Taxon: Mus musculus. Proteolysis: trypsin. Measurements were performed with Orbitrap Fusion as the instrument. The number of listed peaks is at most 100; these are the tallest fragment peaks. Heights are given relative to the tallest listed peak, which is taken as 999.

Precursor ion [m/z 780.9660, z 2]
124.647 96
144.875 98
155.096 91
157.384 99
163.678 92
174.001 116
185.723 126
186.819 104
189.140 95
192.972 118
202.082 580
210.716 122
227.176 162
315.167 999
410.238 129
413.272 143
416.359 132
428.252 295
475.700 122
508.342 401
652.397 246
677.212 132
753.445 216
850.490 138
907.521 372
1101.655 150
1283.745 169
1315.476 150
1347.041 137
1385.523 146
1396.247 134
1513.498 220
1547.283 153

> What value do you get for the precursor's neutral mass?
1559.917 Da, calculated as (m/z − 1.00728) × 2.

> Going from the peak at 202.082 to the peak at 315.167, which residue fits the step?
A gap of 113.085 fits leucine or isoleucine (L/I), residue mass 113.084.

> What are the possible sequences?
SNILLLGPTGSGK[+304.2071] [near certain]

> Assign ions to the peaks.
202.082 [b2], 227.176 [internal IL], 315.167 [b3], 410.238 [b4-H2O], 428.252 [b4], 508.342 [y2], 652.397 [y4], 753.445 [y5], 907.521 [y7]